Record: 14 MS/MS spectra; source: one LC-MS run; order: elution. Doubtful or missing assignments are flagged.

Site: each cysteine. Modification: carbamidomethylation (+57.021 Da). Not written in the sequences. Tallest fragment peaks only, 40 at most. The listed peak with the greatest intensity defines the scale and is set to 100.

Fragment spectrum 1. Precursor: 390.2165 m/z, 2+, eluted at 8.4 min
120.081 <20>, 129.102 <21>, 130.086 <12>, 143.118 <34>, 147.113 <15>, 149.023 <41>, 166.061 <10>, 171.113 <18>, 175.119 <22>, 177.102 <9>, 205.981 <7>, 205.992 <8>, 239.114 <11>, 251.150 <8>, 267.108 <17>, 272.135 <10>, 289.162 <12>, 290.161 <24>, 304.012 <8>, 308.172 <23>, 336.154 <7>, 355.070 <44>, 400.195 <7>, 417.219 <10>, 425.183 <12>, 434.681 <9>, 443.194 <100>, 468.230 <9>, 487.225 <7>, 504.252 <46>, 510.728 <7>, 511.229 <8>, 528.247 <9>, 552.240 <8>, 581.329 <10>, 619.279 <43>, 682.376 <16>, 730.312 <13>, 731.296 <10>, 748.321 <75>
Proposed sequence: PTYATVK
Probability: 70%
Precursor neutral mass: 778.418 Da
Peak assignments: 147.113 = y1, 581.329 = y5, 682.376 = y6, 129.102 = y1-18, 130.086 = y1-17, 171.113 = a2

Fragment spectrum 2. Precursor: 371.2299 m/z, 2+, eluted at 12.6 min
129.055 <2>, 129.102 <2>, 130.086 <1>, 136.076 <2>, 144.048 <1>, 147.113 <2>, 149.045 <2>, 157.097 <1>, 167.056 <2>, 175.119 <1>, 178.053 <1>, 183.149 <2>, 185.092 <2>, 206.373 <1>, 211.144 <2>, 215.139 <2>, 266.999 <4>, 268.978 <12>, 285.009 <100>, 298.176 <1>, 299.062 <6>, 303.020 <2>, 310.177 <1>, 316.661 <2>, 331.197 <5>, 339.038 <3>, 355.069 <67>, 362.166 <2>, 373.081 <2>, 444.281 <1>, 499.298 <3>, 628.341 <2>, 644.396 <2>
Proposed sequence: PSILPSK
Probability: 75%
Precursor neutral mass: 740.445 Da
Peak assignments: 147.113 = y1, 331.197 = y3, 444.281 = y4, 644.396 = y6, 185.092 = b2, 298.176 = b3, 129.102 = y1-18, 130.086 = y1-17, 157.097 = a2

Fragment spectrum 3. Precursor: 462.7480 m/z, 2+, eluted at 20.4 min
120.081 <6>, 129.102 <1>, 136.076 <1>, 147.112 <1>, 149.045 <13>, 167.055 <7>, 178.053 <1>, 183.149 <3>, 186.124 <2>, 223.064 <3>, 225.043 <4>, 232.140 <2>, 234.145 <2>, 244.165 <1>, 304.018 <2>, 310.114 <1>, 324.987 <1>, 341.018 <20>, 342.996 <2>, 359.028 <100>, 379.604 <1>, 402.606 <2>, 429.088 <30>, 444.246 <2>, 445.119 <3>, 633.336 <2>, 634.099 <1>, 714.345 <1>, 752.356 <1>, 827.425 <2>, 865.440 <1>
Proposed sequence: PLEYQFK
Probability: 70%
Precursor neutral mass: 923.481 Da
Peak assignments: 147.112 = y1, 714.345 = y5, 827.425 = y6, 129.102 = y1-18, 183.149 = a2, 120.081 = F immonium, 136.076 = Y immonium

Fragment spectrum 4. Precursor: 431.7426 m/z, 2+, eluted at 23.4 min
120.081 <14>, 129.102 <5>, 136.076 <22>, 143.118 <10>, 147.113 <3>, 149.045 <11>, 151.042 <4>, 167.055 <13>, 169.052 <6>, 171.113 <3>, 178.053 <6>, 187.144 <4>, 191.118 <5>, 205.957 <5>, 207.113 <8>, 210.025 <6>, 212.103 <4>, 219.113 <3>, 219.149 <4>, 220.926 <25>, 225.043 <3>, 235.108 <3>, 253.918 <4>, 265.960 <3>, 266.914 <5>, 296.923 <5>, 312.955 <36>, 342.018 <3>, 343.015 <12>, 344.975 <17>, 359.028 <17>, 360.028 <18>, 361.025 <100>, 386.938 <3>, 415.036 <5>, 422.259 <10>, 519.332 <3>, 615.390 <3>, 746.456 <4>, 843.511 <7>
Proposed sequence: LNPSYIR
Probability: 35%
Precursor neutral mass: 861.471 Da
Peak assignments: 136.076 = Y immonium

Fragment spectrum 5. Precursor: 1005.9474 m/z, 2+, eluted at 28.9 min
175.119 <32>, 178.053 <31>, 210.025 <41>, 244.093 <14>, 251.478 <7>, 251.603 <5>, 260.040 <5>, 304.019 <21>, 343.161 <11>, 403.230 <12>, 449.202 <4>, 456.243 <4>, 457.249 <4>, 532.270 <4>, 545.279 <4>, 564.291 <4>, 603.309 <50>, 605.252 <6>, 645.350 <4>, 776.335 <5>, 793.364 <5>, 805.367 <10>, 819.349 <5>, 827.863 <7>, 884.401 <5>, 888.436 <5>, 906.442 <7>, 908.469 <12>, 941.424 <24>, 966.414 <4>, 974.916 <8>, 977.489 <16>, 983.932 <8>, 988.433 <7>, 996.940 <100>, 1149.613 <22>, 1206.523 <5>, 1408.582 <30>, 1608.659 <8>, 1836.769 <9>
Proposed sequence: ENLPENVTASESDAEVER + a sodium ion in place of a proton (+21.982 Da) (site open)
Probability: 90%
Taxon: Homo sapiens
Precursor neutral mass: 2009.880 Da
Peak assignments: 175.119 = y1, 403.230 = y3, 532.270 = y4, 603.309 = y5, 805.367 = y7, 827.863 = y15^2, 884.401 = y16^2, 941.424 = y17^2, 244.093 = b2, 605.252 = b5, 1206.523 = b11, 1408.582 = b13, 1608.659 = b15, 1836.769 = b17, 819.349 = y15-17^2, 996.940 = p-18^2

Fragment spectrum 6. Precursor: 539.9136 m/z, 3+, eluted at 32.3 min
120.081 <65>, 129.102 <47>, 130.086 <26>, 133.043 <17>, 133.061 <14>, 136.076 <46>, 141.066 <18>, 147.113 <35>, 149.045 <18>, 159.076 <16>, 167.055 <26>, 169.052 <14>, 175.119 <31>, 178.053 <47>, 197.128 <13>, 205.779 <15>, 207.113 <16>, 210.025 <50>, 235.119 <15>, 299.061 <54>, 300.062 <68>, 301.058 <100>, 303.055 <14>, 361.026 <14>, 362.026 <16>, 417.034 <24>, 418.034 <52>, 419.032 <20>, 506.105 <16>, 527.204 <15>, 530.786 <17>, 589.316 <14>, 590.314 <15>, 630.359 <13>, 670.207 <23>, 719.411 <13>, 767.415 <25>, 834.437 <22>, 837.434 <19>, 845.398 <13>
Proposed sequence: HPDCCLDSLCLVK selected as M+1
Probability: 90%
Molecular formula: C66H109N19O22S3
Explained intensity: 18%
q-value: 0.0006
Taxon: Homo sapiens
Precursor neutral mass: 1616.719 Da (M+1 peak)
Peak assignments: 147.113 = y1, 719.411 = y6, 834.437 = y7, 235.119 = b2, 670.207 = b5, 129.102 = y1-18, 130.086 = y1-17, 133.043 = C(cam) immonium

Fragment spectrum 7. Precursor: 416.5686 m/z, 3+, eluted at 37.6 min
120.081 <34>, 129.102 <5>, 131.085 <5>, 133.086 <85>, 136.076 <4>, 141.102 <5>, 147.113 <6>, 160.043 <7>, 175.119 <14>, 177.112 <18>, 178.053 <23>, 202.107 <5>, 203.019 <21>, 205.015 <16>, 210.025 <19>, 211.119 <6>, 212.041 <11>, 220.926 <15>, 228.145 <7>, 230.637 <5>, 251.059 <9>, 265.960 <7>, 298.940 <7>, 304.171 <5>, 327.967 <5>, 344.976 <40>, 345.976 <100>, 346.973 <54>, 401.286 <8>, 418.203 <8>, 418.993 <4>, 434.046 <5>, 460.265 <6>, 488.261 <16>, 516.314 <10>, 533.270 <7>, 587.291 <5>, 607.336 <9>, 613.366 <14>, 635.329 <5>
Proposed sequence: ARPYFPDLLR
Probability: 99%
Molecular formula: C59H90N16O14
Explained intensity: 21%
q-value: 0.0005
Taxon: Homo sapiens
Precursor neutral mass: 1246.684 Da
Peak assignments: 175.119 = y1, 401.286 = y3, 516.314 = y4, 613.366 = y5, 228.145 = b2, 488.261 = b4, 635.329 = b5, 211.119 = b2-17, 460.265 = a4, 607.336 = a5, 120.081 = F immonium, 136.076 = Y immonium

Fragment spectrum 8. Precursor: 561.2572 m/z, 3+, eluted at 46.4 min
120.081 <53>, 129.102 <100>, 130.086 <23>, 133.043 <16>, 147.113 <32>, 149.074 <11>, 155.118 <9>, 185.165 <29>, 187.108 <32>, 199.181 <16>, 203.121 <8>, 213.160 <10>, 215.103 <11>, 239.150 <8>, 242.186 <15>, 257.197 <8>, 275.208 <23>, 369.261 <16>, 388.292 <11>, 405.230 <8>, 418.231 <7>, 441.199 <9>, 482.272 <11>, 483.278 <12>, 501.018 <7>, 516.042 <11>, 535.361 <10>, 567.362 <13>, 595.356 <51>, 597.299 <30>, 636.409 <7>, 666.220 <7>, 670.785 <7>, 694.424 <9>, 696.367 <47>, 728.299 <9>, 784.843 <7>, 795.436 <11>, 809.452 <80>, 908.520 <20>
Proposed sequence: ILDLGENDLQDDGVK plus a calcium ion in place of two protons (+37.947 Da), site not determined
Probability: 40%
Precursor neutral mass: 1680.750 Da
Peak assignments: 147.113 = y1, 418.231 = y4, 670.785 = y12^2, 728.299 = y13^2, 784.843 = y14^2, 129.102 = y1-18, 130.086 = y1-17, 199.181 = a2

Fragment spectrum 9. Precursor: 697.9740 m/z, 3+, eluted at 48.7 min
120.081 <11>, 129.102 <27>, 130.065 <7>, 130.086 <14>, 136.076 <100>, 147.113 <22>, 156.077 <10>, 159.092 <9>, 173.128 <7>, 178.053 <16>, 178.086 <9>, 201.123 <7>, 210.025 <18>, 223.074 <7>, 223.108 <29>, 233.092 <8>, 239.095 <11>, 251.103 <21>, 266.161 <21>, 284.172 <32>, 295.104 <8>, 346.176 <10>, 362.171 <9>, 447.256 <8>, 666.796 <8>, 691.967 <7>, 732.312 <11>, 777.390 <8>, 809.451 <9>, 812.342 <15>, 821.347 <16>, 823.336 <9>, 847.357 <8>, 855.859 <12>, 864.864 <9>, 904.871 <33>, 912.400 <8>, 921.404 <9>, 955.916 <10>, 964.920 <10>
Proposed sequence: YSLSPGIGYMIQDTEDHK + a calcium ion in place of two protons (+37.947 Da) (site open)
Probability: 40%
Precursor neutral mass: 2090.900 Da
Peak assignments: 147.113 = y1, 284.172 = y2, 821.347 = y14^2, 864.864 = y15^2, 921.404 = y16^2, 964.920 = y17^2, 251.103 = b2, 129.102 = y1-18, 130.086 = y1-17, 266.161 = y2-18, 812.342 = y14-18^2, 855.859 = y15-18^2, 912.400 = y16-18^2, 955.916 = y17-18^2, 233.092 = b2-18, 346.176 = b3-18, 223.108 = a2, 691.967 = p-18^3, 173.128 = int(SL-28), 201.123 = int(SL), 136.076 = Y immonium

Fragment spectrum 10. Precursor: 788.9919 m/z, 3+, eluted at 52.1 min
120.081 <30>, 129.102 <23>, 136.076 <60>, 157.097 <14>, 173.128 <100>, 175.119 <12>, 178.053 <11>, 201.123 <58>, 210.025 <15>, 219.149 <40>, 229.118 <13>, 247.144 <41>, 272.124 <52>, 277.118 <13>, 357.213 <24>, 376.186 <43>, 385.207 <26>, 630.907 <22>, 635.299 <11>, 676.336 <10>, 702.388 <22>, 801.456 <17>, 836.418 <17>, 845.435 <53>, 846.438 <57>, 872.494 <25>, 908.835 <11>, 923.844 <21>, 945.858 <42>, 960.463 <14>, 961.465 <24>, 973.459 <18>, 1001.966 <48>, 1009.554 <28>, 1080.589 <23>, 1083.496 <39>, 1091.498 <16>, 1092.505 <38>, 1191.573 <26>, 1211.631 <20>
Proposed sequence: VFEVPEMSPVTCCDVSSNNR, carrying a calcium ion in place of two protons (+37.947 Da) at an undetermined site
Probability: 40%
Precursor neutral mass: 2363.954 Da
Peak assignments: 175.119 = y1, 676.336 = y6, 945.858 = y16^2, 247.144 = b2, 376.186 = b3, 219.149 = a2, 120.081 = F immonium

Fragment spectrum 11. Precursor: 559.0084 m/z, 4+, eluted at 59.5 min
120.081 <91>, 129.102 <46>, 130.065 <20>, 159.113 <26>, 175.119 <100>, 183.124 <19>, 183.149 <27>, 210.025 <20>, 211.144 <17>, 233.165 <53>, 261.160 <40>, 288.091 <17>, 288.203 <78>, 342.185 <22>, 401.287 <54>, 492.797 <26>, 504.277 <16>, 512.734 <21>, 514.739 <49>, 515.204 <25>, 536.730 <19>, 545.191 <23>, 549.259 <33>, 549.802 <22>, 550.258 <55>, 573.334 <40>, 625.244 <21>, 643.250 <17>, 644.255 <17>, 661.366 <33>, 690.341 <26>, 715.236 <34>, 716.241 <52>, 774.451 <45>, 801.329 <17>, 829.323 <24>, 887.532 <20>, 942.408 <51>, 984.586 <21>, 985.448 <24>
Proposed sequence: KSVFDGDDLMVQGLGESELR + a calcium ion in place of two protons (+37.947 Da) (site open)
Probability: 40%
Precursor neutral mass: 2232.004 Da
Peak assignments: 175.119 = y1, 288.203 = y2, 504.277 = y4, 120.081 = F immonium

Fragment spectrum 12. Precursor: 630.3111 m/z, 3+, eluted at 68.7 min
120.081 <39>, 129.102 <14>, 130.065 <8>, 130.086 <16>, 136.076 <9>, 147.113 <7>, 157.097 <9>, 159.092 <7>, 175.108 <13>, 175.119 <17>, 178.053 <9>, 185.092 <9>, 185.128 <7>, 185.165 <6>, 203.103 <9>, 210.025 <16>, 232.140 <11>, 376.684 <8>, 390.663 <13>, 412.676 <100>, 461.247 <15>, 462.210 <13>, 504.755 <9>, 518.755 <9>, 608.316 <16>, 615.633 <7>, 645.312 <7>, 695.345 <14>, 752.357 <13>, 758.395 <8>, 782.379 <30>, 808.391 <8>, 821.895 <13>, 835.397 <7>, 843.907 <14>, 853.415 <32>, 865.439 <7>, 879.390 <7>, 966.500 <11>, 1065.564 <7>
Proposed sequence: TTANLAVDVIASSFGQTR + a potassium ion in place of a proton (+37.956 Da) (site open)
Probability: 90%
Taxon: Homo sapiens
Precursor neutral mass: 1887.911 Da
Peak assignments: 175.119 = y1, 461.247 = y4, 608.316 = y5, 695.345 = y6, 782.379 = y7, 853.415 = y8, 966.500 = y9, 1065.564 = y10, 808.391 = y15^2, 843.907 = y16^2, 203.103 = b2, 185.092 = b2-18, 175.108 = a2, 185.128 = int(LA), 120.081 = F immonium

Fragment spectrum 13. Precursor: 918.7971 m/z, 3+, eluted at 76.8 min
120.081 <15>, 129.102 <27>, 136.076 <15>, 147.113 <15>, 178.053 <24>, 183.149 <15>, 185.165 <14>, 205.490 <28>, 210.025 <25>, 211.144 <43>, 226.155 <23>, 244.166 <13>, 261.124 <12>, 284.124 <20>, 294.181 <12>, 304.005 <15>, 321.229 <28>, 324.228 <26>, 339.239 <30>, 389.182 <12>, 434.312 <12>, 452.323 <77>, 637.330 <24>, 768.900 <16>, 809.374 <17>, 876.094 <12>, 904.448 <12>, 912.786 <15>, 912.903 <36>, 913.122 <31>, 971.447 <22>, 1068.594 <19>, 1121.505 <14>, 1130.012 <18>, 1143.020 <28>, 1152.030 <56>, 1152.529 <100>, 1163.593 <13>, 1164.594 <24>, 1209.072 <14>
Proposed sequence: KPLLPYTPGSDVAGVIEAVGDNASAFK plus a potassium ion in place of a proton (+37.956 Da), site not determined
Probability: 40%
Precursor neutral mass: 2753.369 Da
Peak assignments: 147.113 = y1, 294.181 = y2, 637.330 = y6, 809.374 = y8, 971.447 = y20^2, 1152.030 = y23^2, 876.094 = y26^3, 226.155 = b2, 339.239 = b3, 452.323 = b4, 129.102 = y1-18, 1143.020 = y23-18^2, 321.229 = b3-18, 434.312 = b4-18, 912.786 = p-18^3, 913.122 = p-17^3, 183.149 = int(PL-28), 211.144 = int(PL), 261.124 = int(PY), 324.228 = int(PLL), 120.081 = F immonium, 136.076 = Y immonium, 1152.529 = y23^2 isotope

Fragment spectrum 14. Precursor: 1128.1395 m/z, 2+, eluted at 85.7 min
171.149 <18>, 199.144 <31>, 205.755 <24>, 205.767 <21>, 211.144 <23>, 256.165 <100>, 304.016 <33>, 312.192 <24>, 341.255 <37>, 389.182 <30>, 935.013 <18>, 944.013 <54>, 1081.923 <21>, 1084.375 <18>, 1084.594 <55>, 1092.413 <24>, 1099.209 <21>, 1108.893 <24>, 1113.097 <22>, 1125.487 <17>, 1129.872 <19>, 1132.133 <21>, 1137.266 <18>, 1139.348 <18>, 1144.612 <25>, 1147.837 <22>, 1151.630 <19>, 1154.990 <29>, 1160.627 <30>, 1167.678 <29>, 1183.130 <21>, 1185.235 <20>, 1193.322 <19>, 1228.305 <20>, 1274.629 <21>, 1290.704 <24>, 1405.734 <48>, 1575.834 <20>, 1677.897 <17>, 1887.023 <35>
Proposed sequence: VVGLPLTGLN[Deamidated]TQTQQLLMTVK
Probability: 90%
Molecular formula: C100H175N25O31S
Explained intensity: 34%
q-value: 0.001
Taxon: Homo sapiens
Precursor neutral mass: 2254.264 Da
Peak assignments: 1290.704 = y11, 1405.734 = y12, 1575.834 = y14, 1887.023 = y17, 944.013 = y17^2, 199.144 = b2, 256.165 = b3, 935.013 = y17-18^2, 171.149 = a2, 312.192 = int(PLT)

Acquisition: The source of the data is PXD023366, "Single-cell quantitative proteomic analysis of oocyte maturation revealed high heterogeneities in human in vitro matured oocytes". The material is from Homo sapiens. Sample conditions: material: oocyte (single cell); time: metaphase II; treatment: in vitro maturation. Enzyme used for proteolysis: trypsin. Spectra were acquired by HCD fragmentation; the instrument was Q Exactive HF.